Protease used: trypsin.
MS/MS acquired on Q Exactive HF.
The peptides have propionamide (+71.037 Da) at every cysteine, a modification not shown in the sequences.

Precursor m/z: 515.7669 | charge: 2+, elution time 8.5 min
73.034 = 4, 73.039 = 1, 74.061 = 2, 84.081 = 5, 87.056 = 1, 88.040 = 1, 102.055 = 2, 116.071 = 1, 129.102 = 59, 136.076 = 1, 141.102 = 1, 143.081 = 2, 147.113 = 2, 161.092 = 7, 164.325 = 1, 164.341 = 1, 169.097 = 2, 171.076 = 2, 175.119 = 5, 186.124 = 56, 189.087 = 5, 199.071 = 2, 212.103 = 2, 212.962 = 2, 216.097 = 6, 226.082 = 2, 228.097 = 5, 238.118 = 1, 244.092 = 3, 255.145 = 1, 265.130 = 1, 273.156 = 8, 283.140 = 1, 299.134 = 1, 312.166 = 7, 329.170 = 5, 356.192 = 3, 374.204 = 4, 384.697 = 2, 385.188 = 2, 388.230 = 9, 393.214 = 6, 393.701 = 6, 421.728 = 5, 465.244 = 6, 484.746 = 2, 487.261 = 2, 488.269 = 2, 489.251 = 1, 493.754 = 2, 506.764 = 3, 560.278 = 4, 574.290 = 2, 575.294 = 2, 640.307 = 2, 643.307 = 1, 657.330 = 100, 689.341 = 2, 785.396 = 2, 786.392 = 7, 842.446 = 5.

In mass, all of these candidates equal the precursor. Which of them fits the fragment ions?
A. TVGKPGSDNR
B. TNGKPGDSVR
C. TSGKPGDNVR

C, namely TSGKPGDNVR. Match counts for b and y ions: 2 for A, 3 for B and 12 for C.

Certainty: confident
Peak identities:
mz,ion
175.119,y1
388.230,y3
560.278,y5
657.330,y6
329.170,y6(2+)
393.214,y7(2+)
842.446,y8
421.728,y8(2+)
465.244,y9(2+)
189.087,b2
374.204,b4
643.307,b7
640.307,y6-NH3
171.076,b2-H2O
228.097,b3-H2O
356.192,b4-H2O
74.061,a1
161.092,a2
506.764,precursor-H2O(2+)
186.124,GK internal
255.145,SGK-H2O internal
273.156,SGK internal
84.081,Imm-K-NH3
87.056,Imm-N
88.040,Imm-D